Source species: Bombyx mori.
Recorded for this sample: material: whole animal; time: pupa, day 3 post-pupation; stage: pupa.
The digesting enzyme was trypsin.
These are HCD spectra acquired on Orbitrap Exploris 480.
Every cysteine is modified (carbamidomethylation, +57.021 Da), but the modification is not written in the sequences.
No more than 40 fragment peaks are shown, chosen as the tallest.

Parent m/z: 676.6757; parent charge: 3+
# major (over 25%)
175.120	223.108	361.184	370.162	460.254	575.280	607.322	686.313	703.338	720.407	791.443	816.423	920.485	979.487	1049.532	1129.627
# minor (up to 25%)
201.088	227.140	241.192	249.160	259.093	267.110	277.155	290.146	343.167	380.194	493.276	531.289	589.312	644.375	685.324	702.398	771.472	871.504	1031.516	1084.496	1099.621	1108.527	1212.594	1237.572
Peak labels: 175.120 (y1 +R), 290.146 (y2 +D), 361.184 (y3 +A), 460.254 (y4 +V), 575.280 (y5 +D), 703.338 (y6 +Q), 816.423 (y7 +L), 979.487 (y8 +Y), 1108.527 (y9 +E), 1237.572 (y10 +E), 267.110 (b2 +EH), 380.194 (b3 +L), 493.276 (b4 +L), 607.322 (b5 +N), 720.407 (b6 +L), 791.443 (b7 +A), 920.485 (b8 +E), 1049.532 (b9 +E), 1212.594 (b10 +Y), 685.324 (y6-H2O), 686.313 (y6-NH3), 589.312 (b5-H2O), 702.398 (b6-H2O), 1031.516 (b9-H2O), 201.088 (internal-AE), 249.160 (internal-YL-CO), 259.093 (internal-EE), 277.155 (internal-YL)
Proposed peptides:
#1 EHLLNLAEEYLQDVADR: 99%
Mods: none | Chemical formula: C88H138N24O31 | Calculated mass: 2026.9960 Da | Share of listed intensity explained: 76% | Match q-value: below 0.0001 | Taxon: Bombyx mori | Measured neutral mass: 2027.005 Da | Order not shown by the fragments: E1-H2